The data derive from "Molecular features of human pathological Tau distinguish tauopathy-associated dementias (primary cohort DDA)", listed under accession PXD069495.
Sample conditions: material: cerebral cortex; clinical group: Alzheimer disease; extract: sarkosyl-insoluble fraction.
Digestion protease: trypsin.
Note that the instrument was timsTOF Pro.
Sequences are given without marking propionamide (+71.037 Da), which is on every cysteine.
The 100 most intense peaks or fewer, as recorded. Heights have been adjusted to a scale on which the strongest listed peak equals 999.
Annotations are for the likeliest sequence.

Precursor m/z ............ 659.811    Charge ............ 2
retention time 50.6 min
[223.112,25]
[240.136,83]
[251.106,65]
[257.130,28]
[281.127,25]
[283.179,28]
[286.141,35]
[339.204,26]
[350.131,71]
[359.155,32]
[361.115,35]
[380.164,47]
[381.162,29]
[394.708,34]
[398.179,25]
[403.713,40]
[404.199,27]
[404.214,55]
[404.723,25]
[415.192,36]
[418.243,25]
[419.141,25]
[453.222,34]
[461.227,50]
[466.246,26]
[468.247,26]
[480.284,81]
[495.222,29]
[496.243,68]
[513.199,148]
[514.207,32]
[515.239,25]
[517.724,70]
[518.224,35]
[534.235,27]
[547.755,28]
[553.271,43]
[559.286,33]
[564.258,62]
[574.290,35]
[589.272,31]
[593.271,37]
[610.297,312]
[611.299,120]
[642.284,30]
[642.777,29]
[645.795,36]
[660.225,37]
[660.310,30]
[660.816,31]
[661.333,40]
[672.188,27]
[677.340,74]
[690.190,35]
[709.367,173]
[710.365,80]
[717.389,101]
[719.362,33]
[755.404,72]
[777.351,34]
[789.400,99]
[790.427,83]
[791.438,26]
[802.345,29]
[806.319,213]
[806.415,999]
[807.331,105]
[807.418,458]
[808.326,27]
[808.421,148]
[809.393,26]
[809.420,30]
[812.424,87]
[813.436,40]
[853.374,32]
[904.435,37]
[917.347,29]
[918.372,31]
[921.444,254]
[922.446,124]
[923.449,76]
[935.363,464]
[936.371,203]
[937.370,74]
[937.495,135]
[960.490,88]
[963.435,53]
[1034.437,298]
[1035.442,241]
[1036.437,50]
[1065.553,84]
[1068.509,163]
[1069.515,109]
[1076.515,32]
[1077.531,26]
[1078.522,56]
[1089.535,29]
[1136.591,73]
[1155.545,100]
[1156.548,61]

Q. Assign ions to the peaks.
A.
| m/z | ion |
|---|---|
| 806.415 | y7 |
| 807.418 | y7 13C |
| 610.297 | y5 |
| 921.444 | y8 |
| 709.367 | y6 |
| 1068.509 | y9 |
| 513.199 | b4 |
| 808.421 | y7 13C2 |
| 922.446 | y8 13C |
| 611.299 | y5 13C |
| 1069.515 | y9 13C |
| 1155.545 | y10 |
| 789.400 | y7-NH3 |
| 710.365 | y6 13C |
| 923.449 | y8 13C2 |
| 251.106 | b2 |
| 1156.548 | y10 13C |
| 461.227 | y8 2+ |
| 380.164 | b3-H2O |
| 553.271 | y4 |
| 403.713 | y7 2+ |
| 593.271 | y5-NH3 |
| 394.708 | y7-H2O 2+ |
| 853.374 | b8 |
| 514.207 | b4 13C |
| 809.420 | y7 13C3 |
| 466.246 | y3 |
| 223.112 | a2 |

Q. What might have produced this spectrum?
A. YSFDPVGSYQR
Certainty: 0.99

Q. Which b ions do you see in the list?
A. b2, b4 and b8.

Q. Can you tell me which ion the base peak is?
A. m/z 806.415 is due to y7, that is, the last 7 residues (PVGSYQR), charge 1+.

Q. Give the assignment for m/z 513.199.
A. m/z 513.199 is labelled b4, which refers to the first 4 residues (YSFD), charge 1+.